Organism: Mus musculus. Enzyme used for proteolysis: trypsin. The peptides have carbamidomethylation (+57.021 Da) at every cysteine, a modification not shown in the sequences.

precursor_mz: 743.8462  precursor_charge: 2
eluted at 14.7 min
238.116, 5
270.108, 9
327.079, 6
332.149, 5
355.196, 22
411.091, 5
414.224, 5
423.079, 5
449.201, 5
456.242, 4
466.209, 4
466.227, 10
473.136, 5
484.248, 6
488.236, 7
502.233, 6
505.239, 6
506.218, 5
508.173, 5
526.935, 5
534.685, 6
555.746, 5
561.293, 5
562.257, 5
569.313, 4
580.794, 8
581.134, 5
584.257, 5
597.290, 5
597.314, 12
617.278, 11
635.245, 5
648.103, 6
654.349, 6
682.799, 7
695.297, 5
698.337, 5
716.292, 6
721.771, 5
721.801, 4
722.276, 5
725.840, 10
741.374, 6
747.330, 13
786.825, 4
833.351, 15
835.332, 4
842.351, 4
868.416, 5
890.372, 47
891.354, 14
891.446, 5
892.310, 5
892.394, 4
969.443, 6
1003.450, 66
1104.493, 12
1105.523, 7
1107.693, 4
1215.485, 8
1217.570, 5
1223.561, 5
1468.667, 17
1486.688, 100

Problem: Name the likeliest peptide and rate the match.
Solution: PGDLTLGSEGCQPR
Confidence: 0.99
Alternatives: none in contention

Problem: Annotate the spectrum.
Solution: 270.108 b(3); 456.242 a(5); 466.227 b(5)-H2O; 484.248 b(5); 502.233 y(9)^2; 597.314 b(6); 617.278 y(5); 654.349 b(7); 741.374 b(8); 833.351 y(7); 890.372 y(8); 1003.450 y(9); 1104.493 y(10); 1217.570 y(11); 1486.688 precursor

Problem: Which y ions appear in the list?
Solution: y5, y7, y8, y9, y10 and y11.